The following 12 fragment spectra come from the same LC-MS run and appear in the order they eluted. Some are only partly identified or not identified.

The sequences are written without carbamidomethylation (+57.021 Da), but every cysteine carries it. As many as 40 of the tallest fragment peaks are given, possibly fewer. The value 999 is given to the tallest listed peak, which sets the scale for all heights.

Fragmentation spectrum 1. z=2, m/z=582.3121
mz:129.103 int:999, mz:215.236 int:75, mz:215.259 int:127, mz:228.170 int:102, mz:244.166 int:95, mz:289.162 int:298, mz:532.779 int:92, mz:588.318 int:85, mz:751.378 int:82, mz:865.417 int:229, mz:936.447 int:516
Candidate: VKANYALN(deam)NR [95%]
Assignments: 228.170 b2 | 289.162 y2 | 532.779 y9++ | 588.318 y5 | 751.378 y6 | 865.417 y7 | 936.447 y8

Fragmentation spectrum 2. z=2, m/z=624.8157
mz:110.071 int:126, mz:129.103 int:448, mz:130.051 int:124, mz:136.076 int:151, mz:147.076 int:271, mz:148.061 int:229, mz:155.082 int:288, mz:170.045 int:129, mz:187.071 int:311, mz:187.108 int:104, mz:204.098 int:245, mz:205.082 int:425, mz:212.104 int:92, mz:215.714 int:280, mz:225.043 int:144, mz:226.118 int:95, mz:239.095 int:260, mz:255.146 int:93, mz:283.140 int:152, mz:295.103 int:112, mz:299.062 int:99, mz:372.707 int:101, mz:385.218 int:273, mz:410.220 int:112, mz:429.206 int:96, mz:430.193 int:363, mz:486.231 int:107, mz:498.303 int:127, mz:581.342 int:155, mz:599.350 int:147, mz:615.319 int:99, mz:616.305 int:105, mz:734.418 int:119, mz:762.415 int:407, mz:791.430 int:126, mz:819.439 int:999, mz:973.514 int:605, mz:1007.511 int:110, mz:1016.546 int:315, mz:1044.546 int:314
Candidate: RVEITYGPGAGQ(deam) [95%]
Assignments: 130.051 y1-H2O | 136.076 immonium Y | 148.061 y1 | 155.082 internal GP | 187.071 y2-H2O | 205.082 y2 | 212.104 internal GPG | 226.118 internal PGA | 283.140 internal GPGA | 372.707 b6-H2O++ | 385.218 b3 | 410.220 b7++ | 430.193 y5 | 498.303 b4 | 581.342 b5-H2O | 599.350 b5 | 616.305 parent-NH3++ | 734.418 a6 | 762.415 b6 | 819.439 b7 | 973.514 b9 | 1016.546 a10 | 1044.546 b10

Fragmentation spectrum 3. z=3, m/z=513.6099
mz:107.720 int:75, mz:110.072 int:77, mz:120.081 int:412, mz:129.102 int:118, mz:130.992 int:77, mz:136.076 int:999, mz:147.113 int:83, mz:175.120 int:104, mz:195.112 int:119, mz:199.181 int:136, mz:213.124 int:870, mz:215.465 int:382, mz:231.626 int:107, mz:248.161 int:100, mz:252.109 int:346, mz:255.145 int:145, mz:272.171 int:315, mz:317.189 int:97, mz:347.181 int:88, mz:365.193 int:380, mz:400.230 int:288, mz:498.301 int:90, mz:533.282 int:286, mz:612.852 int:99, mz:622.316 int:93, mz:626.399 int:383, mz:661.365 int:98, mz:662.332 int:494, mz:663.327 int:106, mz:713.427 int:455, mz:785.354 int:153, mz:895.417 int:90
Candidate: HNLPAEYSIIQPR via the M+1 peak [99%]
Assignments: 110.072 immonium H | 136.076 immonium Y | 175.120 y1 | 231.626 b4++ | 252.109 b2 | 255.145 y2-NH3 | 272.171 y2 | 347.181 b3-H2O | 365.193 b3 | 400.230 y3 | 533.282 b5 | 626.399 y5 | 662.332 b6 | 713.427 y6

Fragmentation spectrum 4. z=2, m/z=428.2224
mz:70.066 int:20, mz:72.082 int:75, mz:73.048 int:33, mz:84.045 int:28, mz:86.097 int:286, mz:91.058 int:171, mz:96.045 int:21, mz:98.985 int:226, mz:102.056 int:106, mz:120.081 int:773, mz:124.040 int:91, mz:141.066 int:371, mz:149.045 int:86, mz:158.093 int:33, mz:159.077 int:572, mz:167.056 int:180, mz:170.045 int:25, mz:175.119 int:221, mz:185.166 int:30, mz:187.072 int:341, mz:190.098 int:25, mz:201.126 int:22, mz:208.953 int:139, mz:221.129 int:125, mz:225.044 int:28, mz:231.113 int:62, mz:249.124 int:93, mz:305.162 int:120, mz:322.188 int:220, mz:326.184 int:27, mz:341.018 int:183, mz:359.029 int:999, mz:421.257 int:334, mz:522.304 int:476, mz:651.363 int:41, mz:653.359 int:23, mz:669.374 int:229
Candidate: GEFTVFR [98%]
Assignments: 72.082 immonium V | 84.045 immonium E-H2O | 102.056 immonium E | 120.081 immonium F | 158.093 y1-NH3 | 159.077 a2 | 175.119 y1 | 187.072 b2 | 221.129 internal FT-CO | 231.113 internal FT-H2O | 249.124 internal FT | 305.162 y2-NH3 | 322.188 y2 | 326.184 y5-H2O++ | 421.257 y3 | 522.304 y4 | 651.363 y5-H2O | 669.374 y5

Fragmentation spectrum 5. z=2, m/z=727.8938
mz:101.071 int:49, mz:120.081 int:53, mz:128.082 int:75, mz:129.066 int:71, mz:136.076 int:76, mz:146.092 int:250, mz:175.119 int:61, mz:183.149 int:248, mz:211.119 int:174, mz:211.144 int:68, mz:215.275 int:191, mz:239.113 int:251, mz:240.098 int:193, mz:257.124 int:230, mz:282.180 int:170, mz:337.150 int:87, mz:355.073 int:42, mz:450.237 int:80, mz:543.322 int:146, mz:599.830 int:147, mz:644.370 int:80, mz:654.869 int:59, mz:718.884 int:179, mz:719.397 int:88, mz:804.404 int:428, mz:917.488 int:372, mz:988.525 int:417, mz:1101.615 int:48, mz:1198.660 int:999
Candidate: QQPIALCTPGVTR(me) [40%]; another sequence or form [60%]
Assignments: 101.071 a1 | 183.149 internal PI-CO | 211.144 internal PI | 239.113 b2-H2O | 240.098 b2-NH3 | 257.124 b2 | 282.180 internal PIA | 337.150 b3-NH3 | 450.237 b4-NH3 | 543.322 y5 | 599.830 y11++ | 644.370 y6 | 718.884 parent-H2O++ | 804.404 y7 | 917.488 y8 | 988.525 y9 | 1101.615 y10 | 1198.660 y11

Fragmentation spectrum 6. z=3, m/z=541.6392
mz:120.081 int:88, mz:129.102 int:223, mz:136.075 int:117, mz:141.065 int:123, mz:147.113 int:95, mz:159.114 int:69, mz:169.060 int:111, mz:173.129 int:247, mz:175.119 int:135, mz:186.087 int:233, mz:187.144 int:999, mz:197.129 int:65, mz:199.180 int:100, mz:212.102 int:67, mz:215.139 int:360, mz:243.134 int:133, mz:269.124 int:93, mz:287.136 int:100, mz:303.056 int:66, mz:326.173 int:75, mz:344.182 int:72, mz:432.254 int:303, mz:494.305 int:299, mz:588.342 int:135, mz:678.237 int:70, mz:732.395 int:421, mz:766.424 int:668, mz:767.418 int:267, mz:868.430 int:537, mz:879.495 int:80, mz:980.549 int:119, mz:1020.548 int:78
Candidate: ANTILETIGNTPHIK via the M+1 peak [99%]
Assignments: 129.102 y1-H2O | 147.113 y1 | 169.060 b2-NH3 | 186.087 b2 | 269.124 b3-H2O | 287.136 b3 | 326.173 internal LET-H2O | 344.182 internal LET | 494.305 y4 | 766.424 y7 | 767.418 y14-NH3++ | 879.495 y8 | 980.549 y9

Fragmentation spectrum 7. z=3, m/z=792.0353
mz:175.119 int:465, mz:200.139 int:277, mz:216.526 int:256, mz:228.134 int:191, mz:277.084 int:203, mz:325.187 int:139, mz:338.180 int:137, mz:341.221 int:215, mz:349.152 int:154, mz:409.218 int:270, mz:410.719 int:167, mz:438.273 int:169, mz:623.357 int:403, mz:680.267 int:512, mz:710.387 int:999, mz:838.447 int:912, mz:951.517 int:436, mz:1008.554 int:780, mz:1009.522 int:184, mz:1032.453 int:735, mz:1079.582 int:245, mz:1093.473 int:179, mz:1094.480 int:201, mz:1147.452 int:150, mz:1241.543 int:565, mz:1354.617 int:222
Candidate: QGYYNAASYEM(ox)AGLQSTIAYR via the M+1 peak [98%]
Assignments: 175.119 y1 | 277.084 internal EM(ox) | 338.180 y2 | 349.152 b3 | 409.218 y3 | 410.719 y7-H2O++ | 623.357 y5 | 680.267 b6-NH3 | 710.387 y6 | 838.447 y7 | 951.517 y8 | 1008.554 y9 | 1079.582 y10 | 1147.452 b10

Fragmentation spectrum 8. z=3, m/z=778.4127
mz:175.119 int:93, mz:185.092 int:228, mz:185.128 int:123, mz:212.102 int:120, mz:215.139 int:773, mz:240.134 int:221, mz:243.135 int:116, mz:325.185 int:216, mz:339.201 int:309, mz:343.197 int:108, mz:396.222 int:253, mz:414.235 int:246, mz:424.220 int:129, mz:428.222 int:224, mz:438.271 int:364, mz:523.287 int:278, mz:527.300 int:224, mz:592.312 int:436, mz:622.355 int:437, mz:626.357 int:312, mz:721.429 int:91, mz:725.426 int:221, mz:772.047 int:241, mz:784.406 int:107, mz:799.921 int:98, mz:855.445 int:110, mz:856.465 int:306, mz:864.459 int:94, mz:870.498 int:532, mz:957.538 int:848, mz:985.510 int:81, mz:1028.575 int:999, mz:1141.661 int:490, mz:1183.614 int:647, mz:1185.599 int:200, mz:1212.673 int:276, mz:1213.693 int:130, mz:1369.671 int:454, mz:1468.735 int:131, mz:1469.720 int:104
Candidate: ELPSPAAVVVGEPTEMVVVSGHK via the M+1 peak [99%]
Assignments: 215.139 a2 | 240.134 internal PAA | 243.135 b2 | 339.201 internal PAAV | 343.197 internal VVSG | 424.220 internal PSPAA | 428.222 y4 | 438.271 internal PAAVV | 523.287 internal PSPAAV | 527.300 y5 | 592.312 y11++ | 626.357 y6 | 725.426 y7 | 784.406 y15++ | 856.465 y8 | 985.510 y9 | 1183.614 y11 | 1369.671 y13 | 1468.735 y14

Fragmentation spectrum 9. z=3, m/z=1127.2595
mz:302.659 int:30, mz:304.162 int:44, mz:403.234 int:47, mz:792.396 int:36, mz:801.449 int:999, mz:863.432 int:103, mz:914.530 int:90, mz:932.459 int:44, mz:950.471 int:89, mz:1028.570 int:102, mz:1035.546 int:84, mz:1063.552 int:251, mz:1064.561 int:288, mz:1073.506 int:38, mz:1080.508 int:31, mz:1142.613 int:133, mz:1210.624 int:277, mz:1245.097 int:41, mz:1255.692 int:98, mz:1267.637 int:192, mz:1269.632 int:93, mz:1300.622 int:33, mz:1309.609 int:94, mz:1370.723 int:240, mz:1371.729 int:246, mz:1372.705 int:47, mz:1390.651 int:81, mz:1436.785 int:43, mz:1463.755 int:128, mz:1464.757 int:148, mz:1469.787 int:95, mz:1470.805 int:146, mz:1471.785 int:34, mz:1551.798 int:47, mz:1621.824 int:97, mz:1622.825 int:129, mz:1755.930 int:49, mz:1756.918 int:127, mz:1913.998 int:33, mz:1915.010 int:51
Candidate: RFVSSNTASIFGPVSAGTQVDLNNIPTSLVER via the M+3 peak [99%]
Assignments: 304.162 y2 | 403.234 y3 | 792.396 b7 | 801.449 y7 | 863.432 b8 | 914.530 y8 | 932.459 b9-H2O | 950.471 b9 | 1028.570 y9 | 1063.552 b10 | 1064.561 b10 M+1 | 1142.613 y10 | 1210.624 b11 | 1255.692 y11 | 1267.637 b12 | 1370.723 y12 | 1371.729 y12 M+1 | 1463.755 b14 | 1464.757 b14 M+1 | 1469.787 y13 | 1621.824 b16 | 1622.825 b16 M+1 | 1755.930 y16 | 1913.998 y18 | 1915.010 y18 M+1

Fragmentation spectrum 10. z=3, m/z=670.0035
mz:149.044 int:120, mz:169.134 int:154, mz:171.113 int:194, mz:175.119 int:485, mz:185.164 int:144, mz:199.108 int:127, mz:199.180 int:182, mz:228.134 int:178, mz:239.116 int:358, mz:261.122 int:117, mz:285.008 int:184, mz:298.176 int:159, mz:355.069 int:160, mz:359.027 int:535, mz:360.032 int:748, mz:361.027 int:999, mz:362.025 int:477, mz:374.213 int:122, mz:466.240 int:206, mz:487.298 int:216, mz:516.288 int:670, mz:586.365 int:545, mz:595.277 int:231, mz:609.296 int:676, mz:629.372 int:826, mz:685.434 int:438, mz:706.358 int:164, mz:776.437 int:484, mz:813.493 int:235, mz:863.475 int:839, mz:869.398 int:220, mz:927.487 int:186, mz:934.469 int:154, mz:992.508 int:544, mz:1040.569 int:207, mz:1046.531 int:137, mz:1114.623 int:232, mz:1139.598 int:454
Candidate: THNLE(me)PYFESFINNLR [90%]
Assignments: 175.119 y1 | 228.134 internal NL | 239.116 b2 | 261.122 internal PY | 466.240 b4 | 516.288 y4 | 609.296 b5 | 629.372 y5 | 706.358 b6 | 776.437 y6 | 863.475 y7 | 869.398 b7 | 992.508 y8 | 1139.598 y9

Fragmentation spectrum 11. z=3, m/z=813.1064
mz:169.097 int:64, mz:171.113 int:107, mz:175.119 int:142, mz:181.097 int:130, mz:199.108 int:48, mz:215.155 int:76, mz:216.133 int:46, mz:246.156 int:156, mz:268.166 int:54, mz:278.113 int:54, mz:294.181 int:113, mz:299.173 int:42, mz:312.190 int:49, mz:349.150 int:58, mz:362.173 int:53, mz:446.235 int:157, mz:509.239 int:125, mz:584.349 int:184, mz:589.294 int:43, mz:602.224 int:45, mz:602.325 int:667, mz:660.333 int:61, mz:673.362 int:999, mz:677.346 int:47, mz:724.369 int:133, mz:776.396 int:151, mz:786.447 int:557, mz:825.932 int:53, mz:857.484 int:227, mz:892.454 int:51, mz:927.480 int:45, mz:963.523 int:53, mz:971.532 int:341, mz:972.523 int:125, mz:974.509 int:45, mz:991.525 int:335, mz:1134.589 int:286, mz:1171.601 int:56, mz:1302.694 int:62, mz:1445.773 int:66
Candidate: SKPTYFPAVPTIYNAIAGVAEAR via the M+1 peak [99%]
Assignments: 169.097 internal PA | 171.113 internal AV | 175.119 y1 | 199.108 b2-NH3 | 216.133 b2 | 246.156 y2 | 268.166 internal PAV | 278.113 internal YN | 294.181 internal PTI-H2O | 299.173 internal NAI | 312.190 internal PTI | 349.150 internal YNA | 362.173 internal PTY | 446.235 y4 | 509.239 internal PTYF | 589.294 internal PTIYN | 602.325 y6 | 660.333 internal PTIYNA | 673.362 y7 | 724.369 b6 | 786.447 y8 | 825.932 b15++ | 857.484 y9 | 892.454 b8 | 963.523 a9 | 971.532 y10 | 991.525 b9 | 1134.589 y11 | 1445.773 y14

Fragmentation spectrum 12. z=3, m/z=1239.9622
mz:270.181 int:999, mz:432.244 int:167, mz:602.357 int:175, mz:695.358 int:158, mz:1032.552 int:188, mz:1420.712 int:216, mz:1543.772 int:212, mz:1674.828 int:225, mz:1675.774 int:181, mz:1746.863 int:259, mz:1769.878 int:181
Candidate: GVLVYTDEPLVSIDLMHSPQSSTVDSLETAVIDGK via the M+2 peak [60%]; another sequence or form [40%]
Assignments: 270.181 b3 | 432.244 y4 | 1032.552 y10 | 1746.863 y17

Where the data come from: Conditions of this sample: organism: biofilm bacterial community (Sphingomonas, Caulobacter, Acidovorax); material: biofilm scraped from pool wall; setting: storage pool for radioactive materials in a nuclear facility. Proteins were subjected to digestion with trypsin. Which instrument? Q Exactive HF.